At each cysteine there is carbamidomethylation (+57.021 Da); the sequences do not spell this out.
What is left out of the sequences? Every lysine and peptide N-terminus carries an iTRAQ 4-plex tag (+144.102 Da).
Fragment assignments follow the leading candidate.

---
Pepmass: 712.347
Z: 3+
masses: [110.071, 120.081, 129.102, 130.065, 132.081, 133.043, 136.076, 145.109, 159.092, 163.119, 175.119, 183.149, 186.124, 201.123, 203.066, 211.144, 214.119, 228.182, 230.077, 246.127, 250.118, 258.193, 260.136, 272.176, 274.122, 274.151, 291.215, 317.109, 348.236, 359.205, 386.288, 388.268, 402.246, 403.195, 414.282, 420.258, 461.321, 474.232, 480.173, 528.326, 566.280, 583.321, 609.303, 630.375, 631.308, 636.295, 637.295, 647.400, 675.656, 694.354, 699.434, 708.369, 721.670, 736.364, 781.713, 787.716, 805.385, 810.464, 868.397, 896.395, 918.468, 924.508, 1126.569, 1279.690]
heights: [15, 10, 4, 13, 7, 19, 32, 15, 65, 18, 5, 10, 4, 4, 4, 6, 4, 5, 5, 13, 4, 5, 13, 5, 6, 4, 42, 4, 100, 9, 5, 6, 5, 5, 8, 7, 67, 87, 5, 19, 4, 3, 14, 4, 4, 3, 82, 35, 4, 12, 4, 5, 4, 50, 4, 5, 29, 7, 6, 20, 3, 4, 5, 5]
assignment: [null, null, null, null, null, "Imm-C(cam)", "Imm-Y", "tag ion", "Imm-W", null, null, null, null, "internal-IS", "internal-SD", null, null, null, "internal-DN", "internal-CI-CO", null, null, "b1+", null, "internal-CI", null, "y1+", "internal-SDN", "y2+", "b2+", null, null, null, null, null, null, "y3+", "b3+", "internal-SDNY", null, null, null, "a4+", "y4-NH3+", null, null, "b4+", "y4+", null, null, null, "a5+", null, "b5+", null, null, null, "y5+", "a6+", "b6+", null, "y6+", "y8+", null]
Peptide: DVDYVCISDNYWLGK
Match probability: 99%
Modifications: only the fixed ones
Monoisotopic mass: 2134.0285 Da
Share of listed intensity explained: 74%
Bond coverage: 13 of 14
From protein: Cytosolic non-specific dipeptidase (Cndp2, Q9D1A2)
Protein positions: 187-201
Species: Mus musculus
Stretches of unproven order: S8-D9

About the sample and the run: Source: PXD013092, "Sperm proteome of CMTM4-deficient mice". This sample is of Mus musculus origin. Sample conditions: material: sperm; itraq mix: Cmtm4 knockout and wild type. enzyme=trypsin. Instrument = Q Exactive.